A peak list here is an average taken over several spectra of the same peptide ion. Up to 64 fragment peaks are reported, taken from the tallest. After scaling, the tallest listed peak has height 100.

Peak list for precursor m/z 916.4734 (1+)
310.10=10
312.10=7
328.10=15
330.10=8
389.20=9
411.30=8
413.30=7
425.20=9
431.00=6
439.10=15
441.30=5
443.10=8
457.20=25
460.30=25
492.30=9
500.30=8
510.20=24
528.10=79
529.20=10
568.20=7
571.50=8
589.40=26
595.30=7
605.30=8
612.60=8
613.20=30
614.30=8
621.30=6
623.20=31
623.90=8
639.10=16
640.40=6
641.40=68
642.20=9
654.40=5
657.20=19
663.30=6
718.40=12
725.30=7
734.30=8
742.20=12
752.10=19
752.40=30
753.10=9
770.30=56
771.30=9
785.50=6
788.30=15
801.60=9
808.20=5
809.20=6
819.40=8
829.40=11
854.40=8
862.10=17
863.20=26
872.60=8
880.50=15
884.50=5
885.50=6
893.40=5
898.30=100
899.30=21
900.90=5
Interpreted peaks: [(389.20, "y3 +ELK"), (460.30, "y4 +A"), (589.40, "y5 +E"), (788.30, "y7 +QA"), (328.10, "b3 +QQA"), (457.20, "b4 +E"), (528.10, "b5 +A"), (657.20, "b6 +E"), (770.30, "b7 +L"), (439.10, "b4-H2O"), (510.20, "b5-H2O"), (639.10, "b6-H2O"), (752.40, "b7-H2O"), (898.30, "p-H2O"), (529.20, "b5 M+1"), (771.30, "b7 M+1")]
First choice: QQAEAELK (0.99)
Formula: C38H65N11O15; Monoisotopic mass: 915.4662 Da; Protein match: Macrolide export protein MacA (macA, P75830); Location: 116-123; Protein's organism: Escherichia coli

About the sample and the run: Species: Escherichia coli. The fragmentation method was CID. MS2 resolution: low (0.5 m/z tolerance).